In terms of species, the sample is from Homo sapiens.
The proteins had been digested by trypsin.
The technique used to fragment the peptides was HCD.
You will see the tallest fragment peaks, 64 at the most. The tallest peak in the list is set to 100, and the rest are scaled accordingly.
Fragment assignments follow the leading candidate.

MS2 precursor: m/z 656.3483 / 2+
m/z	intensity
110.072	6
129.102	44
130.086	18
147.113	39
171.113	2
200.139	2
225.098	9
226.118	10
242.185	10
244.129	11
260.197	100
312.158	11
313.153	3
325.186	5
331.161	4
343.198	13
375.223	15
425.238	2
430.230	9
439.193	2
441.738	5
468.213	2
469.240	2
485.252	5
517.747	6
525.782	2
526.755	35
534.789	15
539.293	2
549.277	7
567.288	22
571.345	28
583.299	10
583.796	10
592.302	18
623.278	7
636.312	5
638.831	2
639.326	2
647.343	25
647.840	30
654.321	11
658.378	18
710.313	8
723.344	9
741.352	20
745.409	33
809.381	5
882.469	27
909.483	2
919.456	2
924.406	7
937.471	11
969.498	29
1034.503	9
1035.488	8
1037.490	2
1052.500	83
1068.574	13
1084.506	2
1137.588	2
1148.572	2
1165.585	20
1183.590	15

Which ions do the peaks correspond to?
147.11 = y1 +K; 260.20 = y2 +L; 375.22 = y3 +D; 571.35 = y5 +PV; 658.38 = y6 +S; 745.41 = y7 +S; 882.47 = y8 +H; 441.74 = y8^2; 969.50 = y9 +S; 485.25 = y9^2; 1068.57 = y10 +V; 534.79 = y10^2; 1183.59 = y11 +D; 592.30 = y11^2; 244.13 = b2 +KD; 343.20 = b3 +V; 430.23 = b4 +S; 567.29 = b5 +H; 654.32 = b6 +S; 741.35 = b7 +S; 937.47 = b9 +PV; 469.24 = b9^2; 1052.50 = b10 +D; 526.76 = b10^2; 1165.59 = b11 +L; 583.30 = b11^2; 129.10 = y1-H2O; 130.09 = y1-NH3; 242.19 = y2-H2O; 525.78 = y10-H2O^2; 226.12 = b2-H2O; 325.19 = b3-H2O; 549.28 = b5-H2O; 636.31 = b6-H2O; 723.34 = b7-H2O; 919.46 = b9-H2O; 517.75 = b10-H2O^2; 539.29 = a5; 909.48 = a9; 1137.59 = a11; 647.34 = precursor-H2O^2; 647.84 = precursor-NH3^2; 225.10 = internal-SH; 312.16 = internal-PVD; 425.24 = internal-PVDL; 439.19 = internal-DVSH; 110.07 = H immonium; 583.80 = b11^2+i

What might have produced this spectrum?
KDVSHSSPVDLK 99%

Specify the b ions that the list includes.
b2, b3, b4, b5, b6, b7, b9, b10 and b11.

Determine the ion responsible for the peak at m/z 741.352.
m/z 741.352 corresponds to b7, i.e. the first 7 residues (KDVSHSS), charge 1+.

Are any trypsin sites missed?
1: after K1.